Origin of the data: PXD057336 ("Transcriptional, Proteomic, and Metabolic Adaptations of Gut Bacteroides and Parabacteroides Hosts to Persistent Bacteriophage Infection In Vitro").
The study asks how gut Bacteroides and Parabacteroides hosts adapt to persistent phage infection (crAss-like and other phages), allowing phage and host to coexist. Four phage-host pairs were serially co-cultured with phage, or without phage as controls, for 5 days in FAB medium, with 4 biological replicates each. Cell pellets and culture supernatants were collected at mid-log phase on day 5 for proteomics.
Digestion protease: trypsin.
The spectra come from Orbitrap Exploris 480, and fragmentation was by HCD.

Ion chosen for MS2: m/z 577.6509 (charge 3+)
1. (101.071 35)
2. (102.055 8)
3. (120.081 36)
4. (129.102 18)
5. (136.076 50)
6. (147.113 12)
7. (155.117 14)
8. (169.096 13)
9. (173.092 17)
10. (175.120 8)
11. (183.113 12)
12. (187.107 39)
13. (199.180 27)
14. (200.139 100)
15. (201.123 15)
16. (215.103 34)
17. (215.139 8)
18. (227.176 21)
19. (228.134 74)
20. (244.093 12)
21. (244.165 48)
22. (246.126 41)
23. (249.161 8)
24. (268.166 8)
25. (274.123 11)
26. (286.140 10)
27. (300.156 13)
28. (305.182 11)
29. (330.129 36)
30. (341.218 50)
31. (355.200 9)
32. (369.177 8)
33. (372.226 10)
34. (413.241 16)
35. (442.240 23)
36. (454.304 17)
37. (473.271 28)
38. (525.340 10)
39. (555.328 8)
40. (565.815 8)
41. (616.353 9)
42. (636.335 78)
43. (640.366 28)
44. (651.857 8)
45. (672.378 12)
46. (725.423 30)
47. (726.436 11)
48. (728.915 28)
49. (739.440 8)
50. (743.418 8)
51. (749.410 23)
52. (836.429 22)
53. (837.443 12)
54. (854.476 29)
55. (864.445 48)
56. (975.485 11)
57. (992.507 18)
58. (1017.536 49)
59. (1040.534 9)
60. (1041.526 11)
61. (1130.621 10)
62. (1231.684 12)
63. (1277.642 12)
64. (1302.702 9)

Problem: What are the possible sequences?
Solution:
1. NIIIADVQDIYTQPK 0.99

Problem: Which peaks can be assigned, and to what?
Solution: 101.071 = Q immonium, 129.102 = y1-H2O, 136.076 = Y immonium, 147.113 = y1, 187.107 = internal DV-CO, 199.180 = internal II-CO, 200.139 = a2, 215.103 = internal DV, 227.176 = internal II, 228.134 = b2, 244.093 = internal QD, 244.165 = y2, 286.140 = internal ADV, 300.156 = internal IAD, 341.218 = b3, 355.200 = y3-NH3, 372.226 = y3, 413.241 = internal IIAD, 454.304 = b4, 473.271 = y4, 525.340 = b5, 636.335 = y5, 640.366 = b6, 739.440 = b7, 749.410 = y6, 864.445 = y7, 975.485 = y8-NH3, 992.507 = y8, 1277.642 = y11

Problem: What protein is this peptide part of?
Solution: DUF4837 family protein (BILFYP9_04503, A0A6N2XDY2, Bacteroides intestinalis), residues 93 to 107; the same sequence is also encoded elsewhere (other genes: 5).